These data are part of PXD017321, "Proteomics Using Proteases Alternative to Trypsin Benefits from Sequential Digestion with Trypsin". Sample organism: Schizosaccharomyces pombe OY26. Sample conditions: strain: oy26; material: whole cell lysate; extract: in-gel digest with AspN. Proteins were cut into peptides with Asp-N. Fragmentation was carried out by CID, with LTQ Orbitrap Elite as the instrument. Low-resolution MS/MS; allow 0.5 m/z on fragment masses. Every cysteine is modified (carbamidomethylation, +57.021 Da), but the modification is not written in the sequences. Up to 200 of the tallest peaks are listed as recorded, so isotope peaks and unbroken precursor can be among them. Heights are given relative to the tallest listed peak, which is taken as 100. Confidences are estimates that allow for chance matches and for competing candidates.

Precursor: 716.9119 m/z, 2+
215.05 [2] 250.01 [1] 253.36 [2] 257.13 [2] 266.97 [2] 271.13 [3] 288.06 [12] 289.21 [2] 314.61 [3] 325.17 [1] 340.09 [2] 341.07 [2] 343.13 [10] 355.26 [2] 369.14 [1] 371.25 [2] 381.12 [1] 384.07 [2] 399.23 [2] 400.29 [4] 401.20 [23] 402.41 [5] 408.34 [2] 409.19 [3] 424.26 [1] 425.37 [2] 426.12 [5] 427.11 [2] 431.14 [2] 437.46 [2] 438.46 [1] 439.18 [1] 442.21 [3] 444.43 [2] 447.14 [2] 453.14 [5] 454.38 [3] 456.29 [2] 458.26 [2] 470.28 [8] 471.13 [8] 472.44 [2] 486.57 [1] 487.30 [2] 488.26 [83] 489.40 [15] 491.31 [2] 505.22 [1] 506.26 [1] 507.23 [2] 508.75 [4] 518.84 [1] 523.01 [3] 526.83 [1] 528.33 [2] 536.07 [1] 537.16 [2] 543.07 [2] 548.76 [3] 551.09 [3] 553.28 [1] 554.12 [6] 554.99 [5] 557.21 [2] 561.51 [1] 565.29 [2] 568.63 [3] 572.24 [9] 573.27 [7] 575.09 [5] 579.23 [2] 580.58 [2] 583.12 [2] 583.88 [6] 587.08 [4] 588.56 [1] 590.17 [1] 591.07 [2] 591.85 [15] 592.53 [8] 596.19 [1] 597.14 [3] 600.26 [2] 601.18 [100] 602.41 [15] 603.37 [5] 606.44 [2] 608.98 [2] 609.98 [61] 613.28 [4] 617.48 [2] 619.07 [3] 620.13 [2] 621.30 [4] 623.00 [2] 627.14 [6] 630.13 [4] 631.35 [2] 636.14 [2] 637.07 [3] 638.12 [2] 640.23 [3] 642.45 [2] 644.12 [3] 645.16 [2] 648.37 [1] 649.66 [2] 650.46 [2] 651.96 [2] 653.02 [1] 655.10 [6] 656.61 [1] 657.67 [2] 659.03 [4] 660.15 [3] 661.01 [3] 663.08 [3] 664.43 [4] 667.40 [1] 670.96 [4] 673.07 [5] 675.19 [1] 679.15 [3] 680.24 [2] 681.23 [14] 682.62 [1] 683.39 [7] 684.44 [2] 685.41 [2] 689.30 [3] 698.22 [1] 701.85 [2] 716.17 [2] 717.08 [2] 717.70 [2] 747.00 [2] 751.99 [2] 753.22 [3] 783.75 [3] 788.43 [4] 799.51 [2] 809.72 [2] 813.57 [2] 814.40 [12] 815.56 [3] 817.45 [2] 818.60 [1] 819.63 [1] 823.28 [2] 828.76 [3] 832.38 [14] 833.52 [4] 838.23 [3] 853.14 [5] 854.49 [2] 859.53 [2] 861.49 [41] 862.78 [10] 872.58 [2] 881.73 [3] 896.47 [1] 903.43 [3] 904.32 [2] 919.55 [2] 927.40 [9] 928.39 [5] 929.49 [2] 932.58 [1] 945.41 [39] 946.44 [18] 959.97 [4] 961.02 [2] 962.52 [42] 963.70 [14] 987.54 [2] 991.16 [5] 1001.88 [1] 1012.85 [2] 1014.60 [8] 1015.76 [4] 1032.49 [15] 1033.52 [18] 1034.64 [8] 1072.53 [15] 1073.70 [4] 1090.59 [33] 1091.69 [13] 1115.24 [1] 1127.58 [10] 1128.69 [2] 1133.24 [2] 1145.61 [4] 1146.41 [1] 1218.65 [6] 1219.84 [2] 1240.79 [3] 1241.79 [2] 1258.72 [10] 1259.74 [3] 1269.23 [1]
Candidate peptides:
  DVQGATFLLSLLR (confidence 0.99)
Modifications: none; Calculated mass: 1431.8086 Da; Taxon: Schizosaccharomyces pombe; Measured neutral mass: 1431.809 Da; Order taken from the database: D1-V2, F7-L8
Peak annotations: 215.05 = b2, 271.13 = y2-NH3, 288.06 = y2, 343.13 = b3, 401.20 = y3, 453.14 = b5-H2O, 470.28 = y4-H2O, 471.13 = b5, 488.26 = y4, 489.40 = y4+i, 572.24 = b6, 601.18 = y5, 609.98 = y11^2, 814.40 = b8-H2O, 815.56 = b8-H2O+i, 832.38 = b8, 833.52 = b8+i, 861.49 = y7, 927.40 = b9-H2O, 945.41 = b9, 946.44 = b9+i, 962.52 = y8, 963.70 = y8+i, 1032.49 = b10, 1033.52 = y9, 1034.64 = y9+i, 1072.53 = y10-H2O, 1073.70 = y10-H2O+i, 1090.59 = y10, 1091.69 = y10+i, 1127.58 = b11-H2O, 1128.69 = b11-H2O+i, 1145.61 = b11, 1218.65 = y11, 1219.84 = y11+i, 1258.72 = b12, 1259.74 = b12+i